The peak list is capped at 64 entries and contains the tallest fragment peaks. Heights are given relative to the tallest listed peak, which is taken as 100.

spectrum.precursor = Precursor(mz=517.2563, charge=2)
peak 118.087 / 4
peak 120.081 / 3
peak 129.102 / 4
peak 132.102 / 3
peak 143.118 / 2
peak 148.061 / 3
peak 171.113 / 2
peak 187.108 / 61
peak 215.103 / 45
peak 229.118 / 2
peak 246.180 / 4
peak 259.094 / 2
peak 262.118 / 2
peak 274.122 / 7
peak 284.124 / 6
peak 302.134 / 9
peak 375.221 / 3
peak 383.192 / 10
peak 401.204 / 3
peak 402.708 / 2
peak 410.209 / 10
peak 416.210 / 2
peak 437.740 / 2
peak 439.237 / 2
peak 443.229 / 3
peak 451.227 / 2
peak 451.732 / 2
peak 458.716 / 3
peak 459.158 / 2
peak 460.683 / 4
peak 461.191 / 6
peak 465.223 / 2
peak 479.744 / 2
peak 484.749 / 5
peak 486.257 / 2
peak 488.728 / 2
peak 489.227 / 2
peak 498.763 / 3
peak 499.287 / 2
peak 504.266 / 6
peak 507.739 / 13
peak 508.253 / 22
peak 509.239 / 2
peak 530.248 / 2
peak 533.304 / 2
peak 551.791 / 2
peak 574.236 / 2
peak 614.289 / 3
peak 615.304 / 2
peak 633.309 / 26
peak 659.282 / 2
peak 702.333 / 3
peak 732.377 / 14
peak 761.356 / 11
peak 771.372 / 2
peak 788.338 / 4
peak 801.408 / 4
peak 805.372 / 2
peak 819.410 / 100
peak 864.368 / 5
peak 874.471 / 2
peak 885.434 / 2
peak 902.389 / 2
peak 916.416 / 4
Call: DVSVEEEKV
Conf.: 0.99
Molecular formula: C43H72N10O19
Monoisotopic mass: 1032.4975 Da
Backbone bonds with an ion: 7 of 8
Precursor neutral mass: 1032.498 Da
Matched peaks: [(819.41, "y7"), (187.11, "a2"), (215.10, "b2"), (633.31, "y5"), (508.25, "p-H2O^2"), (732.38, "y6"), (383.19, "b4-H2O"), (410.21, "y7^2"), (302.13, "b3"), (504.27, "y4"), (284.12, "b3-H2O"), (118.09, "y1"), (246.18, "y2"), (916.42, "b8"), (801.41, "y7-H2O"), (788.34, "b7"), (458.72, "b8^2"), (375.22, "y3"), (401.20, "b4"), (451.73, "y8-NH3^2+i"), (451.23, "y8-NH3^2"), (615.30, "y5-H2O"), (486.26, "y4-H2O"), (229.12, "VE internal"), (530.25, "b5"), (659.28, "b6"), (259.09, "EE internal")]

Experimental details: Sample conditions: run type: standard. Fragmentation was carried out by HCD. No biological sample was used; the peptides were synthesised.